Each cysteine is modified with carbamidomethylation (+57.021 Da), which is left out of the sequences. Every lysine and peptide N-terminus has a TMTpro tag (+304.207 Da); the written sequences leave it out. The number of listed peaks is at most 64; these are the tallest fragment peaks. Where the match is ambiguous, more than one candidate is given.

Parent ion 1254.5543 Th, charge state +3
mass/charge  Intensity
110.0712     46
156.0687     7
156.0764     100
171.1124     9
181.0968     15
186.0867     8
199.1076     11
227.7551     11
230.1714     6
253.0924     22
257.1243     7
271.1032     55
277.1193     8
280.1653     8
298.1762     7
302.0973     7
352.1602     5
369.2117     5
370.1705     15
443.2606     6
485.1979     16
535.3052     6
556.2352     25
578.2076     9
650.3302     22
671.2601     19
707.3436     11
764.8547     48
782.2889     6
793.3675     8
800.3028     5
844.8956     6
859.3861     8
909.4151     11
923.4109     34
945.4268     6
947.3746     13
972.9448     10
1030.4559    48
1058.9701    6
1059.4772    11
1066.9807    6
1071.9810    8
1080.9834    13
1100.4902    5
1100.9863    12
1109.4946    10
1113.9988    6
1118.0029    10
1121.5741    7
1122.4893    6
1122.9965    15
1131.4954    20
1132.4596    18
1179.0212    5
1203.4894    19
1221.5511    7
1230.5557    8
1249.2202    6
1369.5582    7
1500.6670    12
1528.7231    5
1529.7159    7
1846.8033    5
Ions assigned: {"y_1 +H": 156.0764, "y_2 +D": 271.1032, "y_3 +V": 370.1705, "y_4 +D": 485.1979, "y_5 +A": 556.2352, "y_6 +D": 671.2601, "y_7 +E": 800.3028, "y_8 +F": 947.3746, "y_10 +GQ": 1132.4596, "y_11 +A": 1203.4894, "y_14 +PTV": 1500.6670, "b_2 +TE": 535.3052, "b_3 +D": 650.3302, "b_7": 1121.5741, "b_9++ +YE": 707.3436, "b_10 +D": 1528.7231, "b_10++": 764.8547, "b_11++ +G": 793.3675, "b_13++ +ME": 923.4109, "b_14++ +V": 972.9448, "b_15++ +D": 1030.4559, "b_16++ +T": 1080.9834, "b_17++ +T": 1131.4954, "b_19++ +PT": 1230.5557, "y_2-H2O": 253.0924, "y_3-H2O": 352.1602, "y_7-H2O": 782.2889, "y_25-H2O++": 1369.5582, "b_16-H2O++": 1071.9810, "b_17-H2O++": 1122.4893, "b_17-NH3++": 1122.9965, "b_19-H2O++": 1221.5511, "VA internal": 171.1124, "TP-H2O internal": 181.0968, "GQ internal": 186.0867, "TP internal": 199.1076, "AGQ internal": 257.1243, "FE internal": 277.1193, "PTV-H2O internal": 280.1653, "PTV internal": 298.1762, "EDG internal": 302.0973, "PTVA internal": 369.2117, "imm. H": 110.0712, "b_10 isotope": 1529.7159}
Match: TEDSIRDYEDGMEVDTTPTVAGQFEDADVDH
Probability: 99%
Other possibilities: none close
Modified residues: only the fixed ones
Chemical formula: C151[13C]7H238N38[15N]2O64S
Calculated monoisotopic mass: 3760.6495 Da
Precursor mass error: -2.2 ppm
Bond coverage: 22 of 30
Protein: Methylosome subunit pICln (CLNS1A, P54105)
Protein positions: 207-237
Measured neutral mass: 3760.641 Da
Order taken from the database: T1-E2, S4-D7, Y8-E9, M12-E13, P18-T19, G22-Q23

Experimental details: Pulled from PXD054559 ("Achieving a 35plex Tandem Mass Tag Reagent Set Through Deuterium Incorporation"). Sample source (organism): Homo sapiens. The sample: material: cells. Digestion enzyme: trypsin. Ion dissociation was performed by HCD.